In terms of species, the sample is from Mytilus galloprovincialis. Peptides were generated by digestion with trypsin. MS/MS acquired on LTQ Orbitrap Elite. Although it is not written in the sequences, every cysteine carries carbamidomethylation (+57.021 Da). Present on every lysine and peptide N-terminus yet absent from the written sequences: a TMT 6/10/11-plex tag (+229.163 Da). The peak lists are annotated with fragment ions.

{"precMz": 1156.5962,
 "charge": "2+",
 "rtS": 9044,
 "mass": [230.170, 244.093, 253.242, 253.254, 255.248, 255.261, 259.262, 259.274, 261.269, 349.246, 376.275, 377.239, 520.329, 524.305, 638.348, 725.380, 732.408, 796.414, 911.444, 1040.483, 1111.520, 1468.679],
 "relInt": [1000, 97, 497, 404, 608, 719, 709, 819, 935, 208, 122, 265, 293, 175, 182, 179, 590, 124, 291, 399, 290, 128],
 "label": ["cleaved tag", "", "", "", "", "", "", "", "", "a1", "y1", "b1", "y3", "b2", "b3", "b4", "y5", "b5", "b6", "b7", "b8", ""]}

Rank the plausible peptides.
- FFNSADEAIQDIPDGSK (0.99)

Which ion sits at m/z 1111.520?
Identity of m/z 1111.520: b8 - the first 8 residues (FFNSADEA), charge 1+.

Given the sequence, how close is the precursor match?
A theoretical m/z of 1156.5942 puts the error at +1.8 ppm.

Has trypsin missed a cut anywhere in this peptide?
There are none.

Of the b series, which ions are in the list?
b1, b2, b3, b4, b5, b6, b7 and b8.